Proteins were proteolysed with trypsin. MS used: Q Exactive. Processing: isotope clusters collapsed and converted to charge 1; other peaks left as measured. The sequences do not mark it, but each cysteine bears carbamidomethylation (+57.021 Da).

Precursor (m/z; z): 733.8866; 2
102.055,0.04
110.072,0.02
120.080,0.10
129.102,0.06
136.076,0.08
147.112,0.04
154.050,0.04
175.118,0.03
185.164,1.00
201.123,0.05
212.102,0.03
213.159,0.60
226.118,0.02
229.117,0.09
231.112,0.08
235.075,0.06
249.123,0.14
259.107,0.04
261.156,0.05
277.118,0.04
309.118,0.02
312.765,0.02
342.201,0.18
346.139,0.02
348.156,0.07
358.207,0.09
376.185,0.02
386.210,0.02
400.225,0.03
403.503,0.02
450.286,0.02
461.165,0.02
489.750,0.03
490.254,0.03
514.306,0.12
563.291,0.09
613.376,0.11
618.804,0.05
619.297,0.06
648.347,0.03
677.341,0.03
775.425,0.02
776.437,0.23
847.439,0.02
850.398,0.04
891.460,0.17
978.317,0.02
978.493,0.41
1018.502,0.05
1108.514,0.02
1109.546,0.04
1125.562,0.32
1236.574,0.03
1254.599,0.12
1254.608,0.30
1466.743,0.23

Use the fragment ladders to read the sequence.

From precursor m/z 733.8866 and charge 2+, the neutral mass comes to 1465.759 Da.

y-ion ladder, read starting at the C-terminus, from H2O plus a proton (19.018):
y1 147.112: +128.094 = K
y2 261.156: +114.044 = N
y3 358.207: +97.051 = P
y4 514.306: +156.099 = R
y5 613.376: +99.070 = V
y6 776.437: +163.061 = Y
y7 891.460: +115.023 = D
y8 978.493: +87.033 = S
y9 1125.562: +147.069 = F
y10 1254.608: +129.046 = E
Spacing between the final y ion and MH+: 212.16 = possibly L/I + V

Take a proton (1.007) as the start and read the b series from the N-terminus:
b2 213.159: +212.152 = possibly L/I + V
b3 342.201: +129.042 = E
b? 1109.546: +767.345 = an unread stretch
Spacing between the final b ion and MH+ minus water: 339.21 = an unread stretch

The steps fix <212.152>EFSDYVRPNK, where a mass stands for residues that they leave open.

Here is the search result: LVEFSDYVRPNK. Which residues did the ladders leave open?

The gap of 212.152 is LV, calculated 212.152.
The whole peptide comes to 1465.757 Da, against 1465.759 measured.

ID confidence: 0.99
Fragment ions:
ion	m/z
y1	147.112
y2	261.156
y3	358.207
y4	514.306
y5	613.376
y6	776.437
y7	891.460
y8	978.493
y8++	489.750
y9	1125.562
y9++	563.291
y10	1254.608
y11++	677.341
b2	213.159
b3	342.201
b9	1109.546
y1-H2O	129.102
y10-H2O++	618.804
y10-NH3++	619.297
a2	185.164
int VE-CO	201.123
int PN	212.102
int VE	229.117
int EF-CO	249.123
int EF-H2O	259.107
int EF	277.118
int VEF	376.185
immonium E	102.055
immonium F	120.080
immonium Y	136.076